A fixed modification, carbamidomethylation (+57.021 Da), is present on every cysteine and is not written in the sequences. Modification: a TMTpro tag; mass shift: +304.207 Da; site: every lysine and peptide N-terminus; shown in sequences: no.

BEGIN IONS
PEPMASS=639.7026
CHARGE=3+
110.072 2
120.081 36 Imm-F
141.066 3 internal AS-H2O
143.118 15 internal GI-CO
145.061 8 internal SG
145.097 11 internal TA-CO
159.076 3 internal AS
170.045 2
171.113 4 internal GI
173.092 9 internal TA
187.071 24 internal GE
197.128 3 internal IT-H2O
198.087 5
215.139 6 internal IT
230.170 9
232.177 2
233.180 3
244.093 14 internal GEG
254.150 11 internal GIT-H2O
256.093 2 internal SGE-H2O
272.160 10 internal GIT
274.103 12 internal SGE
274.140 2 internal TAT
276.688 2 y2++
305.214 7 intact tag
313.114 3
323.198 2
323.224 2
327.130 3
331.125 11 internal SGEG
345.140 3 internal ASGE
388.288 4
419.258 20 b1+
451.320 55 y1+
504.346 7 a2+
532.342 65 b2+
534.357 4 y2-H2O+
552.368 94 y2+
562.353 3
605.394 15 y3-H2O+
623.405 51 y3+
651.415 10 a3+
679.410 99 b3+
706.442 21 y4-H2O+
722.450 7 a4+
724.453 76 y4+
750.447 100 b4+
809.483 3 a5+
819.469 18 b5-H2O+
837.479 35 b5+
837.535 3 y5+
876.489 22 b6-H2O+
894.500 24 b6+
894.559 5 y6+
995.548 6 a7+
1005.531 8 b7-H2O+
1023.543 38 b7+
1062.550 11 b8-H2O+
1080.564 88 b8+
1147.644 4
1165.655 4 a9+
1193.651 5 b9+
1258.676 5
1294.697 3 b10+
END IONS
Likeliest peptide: NLFASGEGITATK (99%)
Elemental formula: C73[13C]14H143N17[15N]4O26
Theoretical neutral mass: 1916.0864 Da
Matched intensity: 96%
Bond coverage: 12 of 12
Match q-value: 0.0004
Organism: Python bivittatus
Observed mass: 1916.086 Da

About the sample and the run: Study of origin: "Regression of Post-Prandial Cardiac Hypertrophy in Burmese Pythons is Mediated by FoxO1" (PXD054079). The sample material stems from Python bivittatus. Sample conditions: material: heart ventricle tissue; mixed: pooled feeding timepoints (TMT multiplex). Proteins were proteolysed with trypsin. Data acquired on Q Exactive HF-X. Note that fragments of known charge are reported as if singly charged.